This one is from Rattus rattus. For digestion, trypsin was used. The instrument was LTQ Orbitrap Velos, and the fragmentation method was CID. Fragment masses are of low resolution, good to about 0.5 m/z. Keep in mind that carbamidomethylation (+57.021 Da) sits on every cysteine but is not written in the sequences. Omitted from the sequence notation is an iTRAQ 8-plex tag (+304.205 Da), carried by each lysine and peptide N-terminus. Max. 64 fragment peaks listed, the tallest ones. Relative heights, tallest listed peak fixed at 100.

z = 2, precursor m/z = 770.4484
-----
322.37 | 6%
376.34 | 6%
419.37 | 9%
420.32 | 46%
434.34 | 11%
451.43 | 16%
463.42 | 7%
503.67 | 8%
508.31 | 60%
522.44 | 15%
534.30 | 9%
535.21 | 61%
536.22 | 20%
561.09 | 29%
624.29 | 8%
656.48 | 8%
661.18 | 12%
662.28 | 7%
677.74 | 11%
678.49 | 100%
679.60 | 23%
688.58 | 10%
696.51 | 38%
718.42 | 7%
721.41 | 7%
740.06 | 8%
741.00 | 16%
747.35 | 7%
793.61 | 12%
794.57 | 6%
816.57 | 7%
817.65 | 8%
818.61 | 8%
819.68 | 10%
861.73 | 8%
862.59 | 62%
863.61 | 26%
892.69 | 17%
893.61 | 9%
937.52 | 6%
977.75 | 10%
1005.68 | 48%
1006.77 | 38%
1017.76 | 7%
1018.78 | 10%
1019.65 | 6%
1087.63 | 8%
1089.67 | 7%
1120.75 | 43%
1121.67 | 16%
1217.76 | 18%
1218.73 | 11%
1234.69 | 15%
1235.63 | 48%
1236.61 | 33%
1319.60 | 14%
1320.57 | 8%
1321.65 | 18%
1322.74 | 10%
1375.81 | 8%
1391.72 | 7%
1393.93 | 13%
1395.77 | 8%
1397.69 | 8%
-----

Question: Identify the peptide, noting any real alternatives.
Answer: DDIVDRAK (0.99)

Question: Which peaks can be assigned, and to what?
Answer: 451.43 [y1], 522.44 [y2], 678.49 [y3], 793.61 [y4], 892.69 [y5], 1005.68 [y6], 503.67 [y6(2+)], 1120.75 [y7], 561.09 [y7(2+)], 420.32 [b1], 535.21 [b2], 747.35 [b4], 862.59 [b5], 1089.67 [b7], 434.34 [y1-17], 536.22 [b2 M+1], 679.60 [y3 M+1], 794.57 [y4 M+1], 863.61 [b5 M+1], 893.61 [y5 M+1], 1006.77 [y6 M+1], 1121.67 [y7 M+1]

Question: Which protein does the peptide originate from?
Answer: Glycine--tRNA ligase (Gars1, Q5I0G4, Rattus norvegicus), residues 105 to 112.

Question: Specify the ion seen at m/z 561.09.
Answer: What appears at m/z 561.09 is y7(2+), namely the last 7 residues (DIVDRAK), charge 2+.

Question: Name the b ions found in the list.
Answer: b1, b2, b4, b5 and b7.